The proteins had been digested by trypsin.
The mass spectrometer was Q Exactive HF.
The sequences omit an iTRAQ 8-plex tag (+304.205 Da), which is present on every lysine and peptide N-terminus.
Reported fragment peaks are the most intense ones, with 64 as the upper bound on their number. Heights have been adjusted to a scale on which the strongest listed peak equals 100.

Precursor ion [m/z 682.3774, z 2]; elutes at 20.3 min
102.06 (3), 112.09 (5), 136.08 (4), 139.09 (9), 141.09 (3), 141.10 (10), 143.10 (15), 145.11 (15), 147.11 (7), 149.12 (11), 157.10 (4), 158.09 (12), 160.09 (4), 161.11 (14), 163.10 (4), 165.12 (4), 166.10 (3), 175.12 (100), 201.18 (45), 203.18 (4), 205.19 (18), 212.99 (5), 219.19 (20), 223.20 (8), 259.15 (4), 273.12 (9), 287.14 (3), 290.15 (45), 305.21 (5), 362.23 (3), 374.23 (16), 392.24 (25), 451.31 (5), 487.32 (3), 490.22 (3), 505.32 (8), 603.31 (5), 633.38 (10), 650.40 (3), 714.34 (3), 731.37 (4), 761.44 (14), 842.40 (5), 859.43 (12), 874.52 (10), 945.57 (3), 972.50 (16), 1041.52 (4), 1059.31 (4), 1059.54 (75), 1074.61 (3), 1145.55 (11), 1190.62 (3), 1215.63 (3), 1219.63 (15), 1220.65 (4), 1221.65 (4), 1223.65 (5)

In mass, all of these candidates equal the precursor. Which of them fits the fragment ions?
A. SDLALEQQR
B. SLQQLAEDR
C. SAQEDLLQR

The answer is B, SLQQLAEDR. Compare the matched b and y ions: 3 for A, 14 for B and 3 for C.

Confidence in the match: 99%
Fragment ions: E immonium 102.06; R-NH3 immonium 112.09; y1-NH3 158.09; y1 175.12; y2-NH3 273.12; y2 290.15; cleaved tag 305.21; b1 392.24; b2-H2O 487.32; y4 490.22; b2 505.32; y5 603.31; b3 633.38; y6-NH3 714.34; y6 731.37; b4 761.44; y7-NH3 842.40; y7 859.43; b5 874.52; b6 945.57; y8 972.50; b7 1074.61